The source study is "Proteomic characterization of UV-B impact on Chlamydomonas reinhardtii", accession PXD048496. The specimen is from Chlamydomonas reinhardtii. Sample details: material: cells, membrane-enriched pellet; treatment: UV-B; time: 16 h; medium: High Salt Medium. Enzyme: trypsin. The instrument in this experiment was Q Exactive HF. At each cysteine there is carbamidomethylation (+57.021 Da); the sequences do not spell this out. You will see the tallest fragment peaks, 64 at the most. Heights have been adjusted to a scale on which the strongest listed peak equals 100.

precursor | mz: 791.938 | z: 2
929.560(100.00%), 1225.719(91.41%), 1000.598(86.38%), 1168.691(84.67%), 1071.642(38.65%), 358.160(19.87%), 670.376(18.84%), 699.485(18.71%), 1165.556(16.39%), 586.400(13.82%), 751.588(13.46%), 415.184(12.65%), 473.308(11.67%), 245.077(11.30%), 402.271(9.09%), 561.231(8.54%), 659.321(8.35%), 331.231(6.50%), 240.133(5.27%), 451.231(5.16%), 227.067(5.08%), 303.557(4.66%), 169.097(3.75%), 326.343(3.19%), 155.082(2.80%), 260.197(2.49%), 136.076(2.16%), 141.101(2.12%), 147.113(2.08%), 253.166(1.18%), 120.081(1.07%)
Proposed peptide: [+27.9949]-SELGPAATELLAAALK, good, 90%
Molecular formula: C70H119N17O24
Explained intensity: 86%
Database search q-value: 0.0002
Neutral mass: 1581.861 Da
Ions assigned: 141.101 [PA-CO internal]; 147.113 [y1]; 155.082 [GP internal]; 169.097 [PA internal]; 227.067 [b2-H2O]; 240.133 [PAA internal]; 245.077 [b2]; 260.197 [y2]; 331.231 [y3]; 358.160 [b3]; 402.271 [y4]; 415.184 [b4]; 473.308 [y5]; 586.400 [y6]; 699.485 [y7]; 929.560 [y9]; 1000.598 [y10]; 1071.642 [y11]; 1168.691 [y12]; 1225.719 [y13]